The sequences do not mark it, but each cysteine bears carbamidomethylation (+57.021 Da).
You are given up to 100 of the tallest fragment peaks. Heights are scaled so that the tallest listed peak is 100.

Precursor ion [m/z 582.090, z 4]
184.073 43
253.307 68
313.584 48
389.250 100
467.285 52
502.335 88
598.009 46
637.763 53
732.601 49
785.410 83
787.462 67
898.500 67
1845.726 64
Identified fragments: {"y3": 389.250, "y4": 502.335, "y7": 787.462, "b7": 785.410, "b8": 898.500}
Top candidate: VRTELADLLTEVVVDAVLTIR - fairly confident, 90%
Formula: C103H181N27O33; Explained intensity: 49%; From protein: Uncharacterized protein (NEMVEDRAFT_v1g160314, A7RLY5); Residues: 160-180; Taxon: Nematostella vectensis; Residues the ladder does not order: V1-D7, L9-V14, D15-V17, T19-R21

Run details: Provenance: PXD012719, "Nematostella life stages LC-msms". This one is from Nematostella vectensis. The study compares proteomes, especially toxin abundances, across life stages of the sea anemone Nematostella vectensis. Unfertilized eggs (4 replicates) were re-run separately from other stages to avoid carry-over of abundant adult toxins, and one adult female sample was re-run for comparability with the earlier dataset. The proteins underwent trypsin digestion. Instrument and fragmentation method: Q Exactive, HCD.